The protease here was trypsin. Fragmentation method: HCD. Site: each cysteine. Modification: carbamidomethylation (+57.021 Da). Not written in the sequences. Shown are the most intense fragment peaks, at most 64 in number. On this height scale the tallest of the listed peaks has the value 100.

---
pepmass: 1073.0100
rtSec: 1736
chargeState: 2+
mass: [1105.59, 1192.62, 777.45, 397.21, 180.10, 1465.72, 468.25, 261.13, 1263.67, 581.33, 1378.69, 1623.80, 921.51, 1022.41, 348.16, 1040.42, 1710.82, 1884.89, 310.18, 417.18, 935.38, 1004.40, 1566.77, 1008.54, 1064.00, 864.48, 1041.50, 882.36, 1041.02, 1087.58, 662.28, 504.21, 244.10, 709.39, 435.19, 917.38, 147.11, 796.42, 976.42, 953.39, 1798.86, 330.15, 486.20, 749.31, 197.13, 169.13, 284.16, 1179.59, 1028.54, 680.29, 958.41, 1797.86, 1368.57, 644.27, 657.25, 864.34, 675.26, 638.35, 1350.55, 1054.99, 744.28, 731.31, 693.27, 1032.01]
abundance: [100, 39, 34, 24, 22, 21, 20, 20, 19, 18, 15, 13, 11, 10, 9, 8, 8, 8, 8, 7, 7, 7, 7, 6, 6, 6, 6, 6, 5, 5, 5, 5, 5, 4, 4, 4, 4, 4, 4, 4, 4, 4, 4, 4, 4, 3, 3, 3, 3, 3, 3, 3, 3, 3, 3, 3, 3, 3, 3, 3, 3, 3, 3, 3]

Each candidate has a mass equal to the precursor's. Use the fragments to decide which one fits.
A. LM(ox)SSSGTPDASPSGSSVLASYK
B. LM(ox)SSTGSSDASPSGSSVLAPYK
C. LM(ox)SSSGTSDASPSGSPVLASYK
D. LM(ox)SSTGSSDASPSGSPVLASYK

Answer: C

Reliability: very high, 99%
Explained peaks: 147.11 [y1+]; 197.13 [b2-CH4SO+]; 261.13 [b2+]; 284.16 [b3-CH4SO+]; 310.18 [y2+]; 330.15 [b3-H2O+]; 348.16 [b3+]; 397.21 [y3+]; 417.18 [b4-H2O+]; 435.19 [b4+]; 468.25 [y4+]; 504.21 [b5-H2O+]; 581.33 [y5+]; 662.28 [b7-H2O+]; 680.29 [b7+]; 749.31 [b8-H2O+]; 777.45 [y7+]; 864.34 [b9-H2O+]; 864.48 [y8+]; 882.36 [b9+]; 921.51 [y9+]; 935.38 [b10-H2O+]; 953.39 [b10+]; 976.42 [b11-CH4SO+]; 1008.54 [y10+]; 1022.41 [b11-H2O+]; 1040.42 [b11+]; 1041.02 [precursor-CH4SO++]; 1064.00 [precursor-H2O++]; 1087.58 [y11-H2O+]; 1105.59 [y11+]; 1192.62 [y12+]; 1263.67 [y13+]; 1350.55 [b15-H2O+]; 1368.57 [b15+]; 1378.69 [y14+]; 1465.72 [y15+]; 1566.77 [y16+]; 1623.80 [y17+]; 1710.82 [y18+]; 1797.86 [y19+]; 1798.86 [y19+ isotope]; 1884.89 [y20+]